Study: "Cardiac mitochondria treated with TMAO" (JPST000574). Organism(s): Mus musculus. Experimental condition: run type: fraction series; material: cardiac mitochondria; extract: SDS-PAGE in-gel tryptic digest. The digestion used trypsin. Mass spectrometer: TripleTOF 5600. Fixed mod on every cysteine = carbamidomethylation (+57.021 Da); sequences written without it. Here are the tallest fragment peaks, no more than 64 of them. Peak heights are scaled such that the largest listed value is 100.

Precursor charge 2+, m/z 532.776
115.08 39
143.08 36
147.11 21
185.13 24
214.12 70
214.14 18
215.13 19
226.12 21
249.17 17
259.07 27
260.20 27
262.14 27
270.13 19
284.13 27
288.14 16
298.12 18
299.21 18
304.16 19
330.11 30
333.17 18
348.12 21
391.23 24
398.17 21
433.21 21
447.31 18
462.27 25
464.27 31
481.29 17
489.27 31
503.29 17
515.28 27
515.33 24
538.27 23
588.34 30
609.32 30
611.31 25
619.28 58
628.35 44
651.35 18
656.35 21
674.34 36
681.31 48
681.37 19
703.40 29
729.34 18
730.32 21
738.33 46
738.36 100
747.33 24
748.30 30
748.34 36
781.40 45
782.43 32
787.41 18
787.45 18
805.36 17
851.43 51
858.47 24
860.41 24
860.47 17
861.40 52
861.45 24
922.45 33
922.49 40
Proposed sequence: AAALEM(+15.99)AMIK
Certainty: favoured
Could also be: AAALEMAM(+15.99)IK, outside chance
Source protein: Acyl-Coenzyme A dehydrogenase family, member 12 (Acad12, D3Z7X0) | Precursor neutral mass: 1063.537 Da
Assigned peaks under the best match: 143.08 is b2; 147.11 is y1; 214.12 is b3; 260.20 is y2; 391.23 is y3; 462.27 is y4; 609.32 is y5; 738.36 is y6; 805.36 is b8; 851.43 is y7; 858.47 is y8-CH4SO; 922.49 is y8